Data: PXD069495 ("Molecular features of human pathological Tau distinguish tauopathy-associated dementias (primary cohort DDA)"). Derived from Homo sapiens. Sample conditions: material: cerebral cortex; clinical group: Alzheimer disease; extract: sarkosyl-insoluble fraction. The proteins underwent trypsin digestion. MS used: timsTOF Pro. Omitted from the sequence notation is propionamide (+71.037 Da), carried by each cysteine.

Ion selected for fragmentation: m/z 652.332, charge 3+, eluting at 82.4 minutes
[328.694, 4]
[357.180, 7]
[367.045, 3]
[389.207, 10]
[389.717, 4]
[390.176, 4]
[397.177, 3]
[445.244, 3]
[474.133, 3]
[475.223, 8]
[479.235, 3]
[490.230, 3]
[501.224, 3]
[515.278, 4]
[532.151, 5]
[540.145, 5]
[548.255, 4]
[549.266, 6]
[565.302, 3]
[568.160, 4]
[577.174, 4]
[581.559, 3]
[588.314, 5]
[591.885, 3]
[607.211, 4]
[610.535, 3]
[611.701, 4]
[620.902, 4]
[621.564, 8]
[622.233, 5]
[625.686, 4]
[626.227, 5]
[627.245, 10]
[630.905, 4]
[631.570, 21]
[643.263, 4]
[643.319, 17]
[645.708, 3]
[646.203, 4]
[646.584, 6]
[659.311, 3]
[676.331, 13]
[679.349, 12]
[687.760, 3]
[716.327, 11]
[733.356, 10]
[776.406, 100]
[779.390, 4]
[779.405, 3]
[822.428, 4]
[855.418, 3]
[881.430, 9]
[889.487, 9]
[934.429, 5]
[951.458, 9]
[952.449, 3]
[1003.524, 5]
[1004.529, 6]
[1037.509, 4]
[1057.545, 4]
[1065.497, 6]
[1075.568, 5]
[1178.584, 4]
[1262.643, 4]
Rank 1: NLEGYVGFANLPNQVYR at M+1, probability 85% or NLEGYVGFAN[+0.9840]LPNQVYR, probability 5%
A deamidated peptide is hard to tell from a heavier isotope of the unmodified one.
Cleavages seen: 8 of 16
Protein match: Septin-7 (SEPTIN7, Q16181)
Position in protein: 26-42
Stretches of unproven order: N1-E3, G4-V6, F8-A9, Q14-R17
Peak identities under the best match: 357.180 b3; 390.176 int. GFAN; 397.177 b4-NH3; 445.244 y7^2; 565.302 y4; 659.311 b6-NH3; 676.331 b6; 679.349 y5; 716.327 b7-NH3; 733.356 b7; 776.406 y6; 855.418 y15-NH3^2; 889.487 y7; 934.429 b9-NH3; 951.458 b9; 1003.524 y8; 1004.529 y8 iso1; 1037.509 a10; 1057.545 y9-NH3; 1065.497 b10; 1178.584 b11